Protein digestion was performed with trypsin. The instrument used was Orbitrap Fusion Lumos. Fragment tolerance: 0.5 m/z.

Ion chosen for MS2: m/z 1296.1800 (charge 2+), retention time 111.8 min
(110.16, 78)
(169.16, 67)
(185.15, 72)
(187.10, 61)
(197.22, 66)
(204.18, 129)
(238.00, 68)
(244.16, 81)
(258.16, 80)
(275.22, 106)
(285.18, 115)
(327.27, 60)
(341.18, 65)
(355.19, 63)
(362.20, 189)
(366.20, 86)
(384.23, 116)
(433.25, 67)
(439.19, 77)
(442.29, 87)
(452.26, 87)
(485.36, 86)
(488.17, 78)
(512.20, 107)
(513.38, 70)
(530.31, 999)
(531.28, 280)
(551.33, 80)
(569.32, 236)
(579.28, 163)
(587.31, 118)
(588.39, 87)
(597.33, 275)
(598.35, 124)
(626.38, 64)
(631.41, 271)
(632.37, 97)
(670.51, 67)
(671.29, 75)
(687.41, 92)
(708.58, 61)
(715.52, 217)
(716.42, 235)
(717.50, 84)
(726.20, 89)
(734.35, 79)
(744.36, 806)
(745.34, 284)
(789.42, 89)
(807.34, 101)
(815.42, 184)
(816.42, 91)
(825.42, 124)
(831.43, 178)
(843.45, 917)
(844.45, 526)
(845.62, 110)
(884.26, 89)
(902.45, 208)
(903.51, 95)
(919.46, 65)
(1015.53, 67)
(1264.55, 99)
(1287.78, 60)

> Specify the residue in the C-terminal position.
Lysine (K)

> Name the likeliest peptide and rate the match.
- GVTTTHFVPSM[Oxidation]LAAFIASLTPASAGK 99%

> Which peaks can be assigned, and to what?
* 110.16 = imm H
* 187.10 = y2-NH3
* 204.18 = y2
* 258.16 = b3
* 275.22 = y3
* 341.18 = b4-H2O
* 362.20 = y4
* 433.25 = y5
* 442.29 = b5-H2O
* 512.20 = y6-H2O
* 530.31 = y6
* 531.28 = y6 iso1
* 569.32 = a6
* 579.28 = b6-H2O
* 597.33 = b6
* 598.35 = b6 iso1
* 631.41 = y7
* 632.37 = y7 iso1
* 715.52 = b14²⁺
* 716.42 = a7
* 744.36 = b7 or y8
* 815.42 = a8
* 825.42 = b8-H2O
* 831.43 = y9
* 843.45 = b8
* 844.45 = b8 iso1
* 902.45 = y10
* 903.51 = y10 iso1
* 1015.53 = y11

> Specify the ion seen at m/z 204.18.
It is y2 at m/z 204.18: the last 2 residues (GK), charge 1+.